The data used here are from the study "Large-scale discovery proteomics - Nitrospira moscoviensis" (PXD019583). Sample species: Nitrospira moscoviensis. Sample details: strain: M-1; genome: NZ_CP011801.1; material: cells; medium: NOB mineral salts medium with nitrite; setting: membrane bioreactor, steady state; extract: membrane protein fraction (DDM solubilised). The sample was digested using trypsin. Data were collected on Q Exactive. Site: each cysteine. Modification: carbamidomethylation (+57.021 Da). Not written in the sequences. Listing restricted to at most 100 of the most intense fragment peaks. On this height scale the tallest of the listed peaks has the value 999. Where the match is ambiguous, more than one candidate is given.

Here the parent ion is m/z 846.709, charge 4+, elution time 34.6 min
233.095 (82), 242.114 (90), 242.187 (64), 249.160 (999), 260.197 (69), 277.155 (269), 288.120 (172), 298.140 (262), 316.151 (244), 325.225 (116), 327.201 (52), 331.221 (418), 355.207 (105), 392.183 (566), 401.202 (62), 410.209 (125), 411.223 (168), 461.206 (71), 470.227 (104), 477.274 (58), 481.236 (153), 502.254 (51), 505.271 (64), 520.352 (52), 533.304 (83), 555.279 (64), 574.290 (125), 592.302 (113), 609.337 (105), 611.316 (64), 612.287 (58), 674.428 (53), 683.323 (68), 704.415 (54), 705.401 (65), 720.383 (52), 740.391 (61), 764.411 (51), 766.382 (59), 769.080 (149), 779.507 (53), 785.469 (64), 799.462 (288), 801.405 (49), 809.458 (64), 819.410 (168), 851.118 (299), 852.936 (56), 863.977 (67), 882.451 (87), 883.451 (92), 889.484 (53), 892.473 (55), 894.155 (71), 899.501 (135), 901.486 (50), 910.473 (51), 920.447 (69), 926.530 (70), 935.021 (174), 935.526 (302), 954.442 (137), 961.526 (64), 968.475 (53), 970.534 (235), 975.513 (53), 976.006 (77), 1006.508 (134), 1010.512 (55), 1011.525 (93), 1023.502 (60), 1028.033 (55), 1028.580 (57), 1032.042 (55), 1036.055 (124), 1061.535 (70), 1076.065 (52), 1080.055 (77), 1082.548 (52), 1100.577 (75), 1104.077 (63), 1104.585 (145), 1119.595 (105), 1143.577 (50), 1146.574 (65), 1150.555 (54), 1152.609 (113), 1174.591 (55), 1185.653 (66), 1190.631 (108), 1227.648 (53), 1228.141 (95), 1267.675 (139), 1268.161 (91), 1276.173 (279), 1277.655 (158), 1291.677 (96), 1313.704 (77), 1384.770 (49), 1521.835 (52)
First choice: YLDLSIKPPSAQMAAAEPVKIVIEPFEDRR, 0.99
PTMs: none
Formula: C153H247N39O45S
Calculated mass: 3382.7959 Da
Explained intensity: 55%
Bonds covered: 16 of 29
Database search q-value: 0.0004
Source protein: Lipoprotein (NITMOv2_0584, A0A0K2G7W4)
Residues: 29-58
Protein's organism: Nitrospira moscoviensis
Order taken from the database: Y1-L2, I6-K7, P9-A11, P18-V22, I23-E24, P25-D28
Fragment ions: int. IK = 242.187, a2 = 249.160, b2 = 277.155, int. AEP = 298.140, int. DLS = 316.151, int. PVK = 325.225, y2 = 331.221, b3 = 392.183, y6-H2O 2+ = 401.202, y6 2+ = 410.209, a4 = 477.274, b4 = 505.271, y13 3+ = 533.304, b5-H2O = 574.290, b5 = 592.302, y13 2+ = 799.462, y6-H2O = 801.405, y6 = 819.410, y23 3+ = 851.118, y14 2+ = 863.977, y15 2+ = 899.501, y16 2+ = 935.021, y16 2+ isotope = 935.526, y17-H2O 2+ = 961.526, y17 2+ = 970.534, y18 2+ = 1036.055, y8 = 1061.535, y9-NH3 = 1143.577, b11 = 1185.653, y22 2+ = 1227.648, y22 2+ isotope = 1228.141, y23-NH3 2+ = 1267.675, y23 2+ = 1276.173, b12 = 1313.704, y11-NH3 = 1384.770